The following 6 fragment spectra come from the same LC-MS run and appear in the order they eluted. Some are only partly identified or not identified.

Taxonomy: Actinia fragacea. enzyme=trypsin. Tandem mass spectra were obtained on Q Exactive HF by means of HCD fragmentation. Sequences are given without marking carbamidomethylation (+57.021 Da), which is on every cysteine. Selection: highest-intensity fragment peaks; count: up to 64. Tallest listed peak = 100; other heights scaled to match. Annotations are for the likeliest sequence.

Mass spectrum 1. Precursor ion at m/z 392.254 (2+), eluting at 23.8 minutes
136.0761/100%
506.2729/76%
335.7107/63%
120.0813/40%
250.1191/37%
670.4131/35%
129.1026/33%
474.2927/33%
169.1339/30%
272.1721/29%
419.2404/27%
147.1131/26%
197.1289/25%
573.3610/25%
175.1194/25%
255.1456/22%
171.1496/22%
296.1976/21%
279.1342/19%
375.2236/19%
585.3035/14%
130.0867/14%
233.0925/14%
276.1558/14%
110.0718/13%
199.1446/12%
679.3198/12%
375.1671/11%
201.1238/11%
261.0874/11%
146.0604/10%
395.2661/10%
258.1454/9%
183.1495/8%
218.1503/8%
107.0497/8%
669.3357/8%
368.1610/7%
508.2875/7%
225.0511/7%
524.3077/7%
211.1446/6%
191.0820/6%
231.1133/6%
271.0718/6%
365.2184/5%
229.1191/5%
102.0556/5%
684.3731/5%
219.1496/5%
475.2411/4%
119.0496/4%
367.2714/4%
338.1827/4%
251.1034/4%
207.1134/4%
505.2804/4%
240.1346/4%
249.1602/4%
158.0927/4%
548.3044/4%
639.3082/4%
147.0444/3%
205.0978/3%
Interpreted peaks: 335.7107 = y6^2, 670.4131 = y6, 129.1026 = y1-H2O, 474.2927 = y4, 147.1131 = y1, 573.3610 = y5, 296.1976 = internal PVV, 375.2236 = y3, 130.0867 = y1-NH3, 276.1558 = y2, 395.2661 = internal PVVV, 258.1454 = y2-H2O, 183.1495 = a2, 524.3077 = internal PVVVE, 211.1446 = b2, 102.0556 = immonium E
Best candidate: IPVVVEK [98%]

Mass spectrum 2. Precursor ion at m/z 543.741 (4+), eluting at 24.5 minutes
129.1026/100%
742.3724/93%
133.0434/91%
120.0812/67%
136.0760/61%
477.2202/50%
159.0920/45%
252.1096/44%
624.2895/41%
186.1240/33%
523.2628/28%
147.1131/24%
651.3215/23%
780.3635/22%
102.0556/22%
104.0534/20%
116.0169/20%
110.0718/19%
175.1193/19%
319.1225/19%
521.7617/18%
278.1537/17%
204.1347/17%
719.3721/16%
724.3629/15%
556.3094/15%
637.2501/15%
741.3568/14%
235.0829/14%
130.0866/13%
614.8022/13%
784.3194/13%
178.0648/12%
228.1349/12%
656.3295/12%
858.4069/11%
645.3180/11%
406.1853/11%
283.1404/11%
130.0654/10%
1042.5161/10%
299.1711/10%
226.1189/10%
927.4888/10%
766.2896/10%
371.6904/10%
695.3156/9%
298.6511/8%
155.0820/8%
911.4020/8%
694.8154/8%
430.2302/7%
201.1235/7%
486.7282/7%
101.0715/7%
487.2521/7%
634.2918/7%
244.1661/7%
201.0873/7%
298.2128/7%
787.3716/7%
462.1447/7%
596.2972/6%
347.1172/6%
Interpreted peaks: no ion series assigned
Best candidate: no confident match

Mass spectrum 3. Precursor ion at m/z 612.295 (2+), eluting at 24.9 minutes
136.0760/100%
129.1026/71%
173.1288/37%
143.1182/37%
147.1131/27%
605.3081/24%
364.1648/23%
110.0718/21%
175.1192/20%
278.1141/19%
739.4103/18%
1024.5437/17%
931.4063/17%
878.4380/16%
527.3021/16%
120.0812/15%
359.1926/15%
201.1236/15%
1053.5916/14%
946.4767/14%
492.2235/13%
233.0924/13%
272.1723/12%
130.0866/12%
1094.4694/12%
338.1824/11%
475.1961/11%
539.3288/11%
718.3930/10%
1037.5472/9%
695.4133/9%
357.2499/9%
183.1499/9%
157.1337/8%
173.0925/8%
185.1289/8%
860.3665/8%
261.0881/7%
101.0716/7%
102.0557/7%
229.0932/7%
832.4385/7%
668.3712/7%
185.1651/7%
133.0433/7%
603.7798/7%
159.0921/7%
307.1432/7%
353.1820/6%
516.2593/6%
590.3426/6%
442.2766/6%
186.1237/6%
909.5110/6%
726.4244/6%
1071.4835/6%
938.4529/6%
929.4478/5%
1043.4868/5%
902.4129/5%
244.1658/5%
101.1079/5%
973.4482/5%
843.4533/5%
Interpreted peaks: no ion series assigned
Best candidate: unknown

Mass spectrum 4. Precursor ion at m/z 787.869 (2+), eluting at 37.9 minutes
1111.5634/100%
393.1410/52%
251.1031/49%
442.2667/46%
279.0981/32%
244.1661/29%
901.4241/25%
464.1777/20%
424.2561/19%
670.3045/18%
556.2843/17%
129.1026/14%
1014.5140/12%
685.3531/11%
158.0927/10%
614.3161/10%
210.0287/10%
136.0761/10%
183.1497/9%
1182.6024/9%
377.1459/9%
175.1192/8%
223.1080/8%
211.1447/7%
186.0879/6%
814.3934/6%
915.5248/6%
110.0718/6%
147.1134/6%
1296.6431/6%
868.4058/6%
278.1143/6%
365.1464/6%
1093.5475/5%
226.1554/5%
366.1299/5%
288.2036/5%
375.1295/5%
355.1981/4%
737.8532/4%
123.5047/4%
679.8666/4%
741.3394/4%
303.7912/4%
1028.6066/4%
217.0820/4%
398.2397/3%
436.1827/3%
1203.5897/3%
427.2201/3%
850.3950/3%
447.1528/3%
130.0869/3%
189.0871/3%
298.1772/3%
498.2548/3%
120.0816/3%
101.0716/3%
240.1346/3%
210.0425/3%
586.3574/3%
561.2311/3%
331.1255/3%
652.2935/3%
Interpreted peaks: no ion series assigned
Best candidate: none found

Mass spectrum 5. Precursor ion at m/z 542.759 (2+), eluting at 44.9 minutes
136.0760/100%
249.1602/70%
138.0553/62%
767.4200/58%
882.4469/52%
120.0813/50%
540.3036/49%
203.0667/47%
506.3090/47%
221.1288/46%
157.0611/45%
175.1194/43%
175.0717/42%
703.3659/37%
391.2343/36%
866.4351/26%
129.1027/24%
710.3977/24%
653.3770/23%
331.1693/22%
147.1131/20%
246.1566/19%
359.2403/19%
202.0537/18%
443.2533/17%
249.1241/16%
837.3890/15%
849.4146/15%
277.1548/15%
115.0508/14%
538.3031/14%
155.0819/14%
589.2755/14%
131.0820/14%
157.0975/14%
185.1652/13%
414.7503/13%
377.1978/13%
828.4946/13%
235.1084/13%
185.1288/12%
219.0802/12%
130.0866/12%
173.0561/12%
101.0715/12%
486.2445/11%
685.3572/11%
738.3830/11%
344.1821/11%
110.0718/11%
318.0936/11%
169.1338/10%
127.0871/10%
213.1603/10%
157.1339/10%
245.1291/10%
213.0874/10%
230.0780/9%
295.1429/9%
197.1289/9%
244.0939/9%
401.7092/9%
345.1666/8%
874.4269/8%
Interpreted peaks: 767.4200 = y7, 882.4469 = y8, 120.0813 = immonium F, 203.0667 = b2, 506.3090 = y4, 175.1194 = y1, 175.0717 = a2, 710.3977 = y6, 653.3770 = y5, 246.1566 = y2, 359.2403 = y3, 318.0936 = b3, 230.0780 = internal DGG
Best candidate: SDDGGFFIAR [99%]

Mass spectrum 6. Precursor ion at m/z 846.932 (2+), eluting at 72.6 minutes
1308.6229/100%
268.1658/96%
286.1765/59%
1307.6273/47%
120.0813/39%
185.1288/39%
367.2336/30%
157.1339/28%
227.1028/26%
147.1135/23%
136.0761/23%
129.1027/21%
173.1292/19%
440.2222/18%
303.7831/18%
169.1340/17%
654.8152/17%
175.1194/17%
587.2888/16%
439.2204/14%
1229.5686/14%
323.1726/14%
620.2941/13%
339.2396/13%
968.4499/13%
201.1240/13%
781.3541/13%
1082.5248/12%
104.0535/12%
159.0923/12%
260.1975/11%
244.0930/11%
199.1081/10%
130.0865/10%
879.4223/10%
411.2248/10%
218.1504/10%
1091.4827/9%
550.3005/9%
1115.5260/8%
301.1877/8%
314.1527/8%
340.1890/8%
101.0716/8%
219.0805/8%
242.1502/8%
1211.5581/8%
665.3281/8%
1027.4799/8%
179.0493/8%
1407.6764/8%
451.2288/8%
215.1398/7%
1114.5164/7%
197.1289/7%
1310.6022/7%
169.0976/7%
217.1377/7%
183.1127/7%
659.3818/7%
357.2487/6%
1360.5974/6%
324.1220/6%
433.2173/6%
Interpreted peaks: no ion series assigned
Best candidate: unidentified